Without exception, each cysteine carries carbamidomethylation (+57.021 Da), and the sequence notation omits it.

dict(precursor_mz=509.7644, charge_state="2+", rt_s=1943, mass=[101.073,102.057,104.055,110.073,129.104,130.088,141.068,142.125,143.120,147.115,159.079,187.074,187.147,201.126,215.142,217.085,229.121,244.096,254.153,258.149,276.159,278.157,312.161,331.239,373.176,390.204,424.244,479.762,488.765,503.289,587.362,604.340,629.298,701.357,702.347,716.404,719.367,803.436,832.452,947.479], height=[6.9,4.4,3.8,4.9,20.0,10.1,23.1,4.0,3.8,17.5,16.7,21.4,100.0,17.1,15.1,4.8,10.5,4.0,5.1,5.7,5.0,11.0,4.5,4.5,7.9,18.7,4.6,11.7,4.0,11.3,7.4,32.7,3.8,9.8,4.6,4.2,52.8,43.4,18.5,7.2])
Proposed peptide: ADIDTLNEK (prob. 99%)
PTMs: none | Molecular formula: C42H71N11O18 | Monoisotopic mass: 1017.4979 Da | Precursor error: +16.1 ppm | Bonds covered: 8 of 8 | Residues whose order the peaks leave open: none
Labelled peaks:
| m/z | ion |
|---|---|
| 102.057 | imm. E |
| 129.104 | y1-H2O |
| 130.088 | y1-NH3 |
| 147.115 | y1 |
| 159.079 | a2 |
| 187.074 | b2 |
| 201.126 | DI-CO internal |
| 217.085 | DT internal |
| 229.121 | DI internal |
| 244.096 | NE internal |
| 258.149 | y2-H2O |
| 276.159 | y2 |
| 373.176 | y3-NH3 |
| 390.204 | y3 |
| 503.289 | y4 |
| 604.340 | y5 |
| 701.357 | y6-H2O |
| 702.347 | y6-NH3 |
| 719.367 | y6 |
| 832.452 | y7 |
| 947.479 | y8 |
Probable second peptide in the scan: TISEANAALK (2+), giving b2 215.142, y3 331.239, y6 587.362, y7 716.404, y8 803.436

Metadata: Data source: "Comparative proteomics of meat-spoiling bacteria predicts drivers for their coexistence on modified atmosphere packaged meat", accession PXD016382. Recorded for this sample: material: bacterial cells; medium: meat simulation medium; time: exponential growth phase. Digestion enzyme: trypsin. The measurements used Q Exactive HF-X as the mass spectrometer and HCD for fragmentation.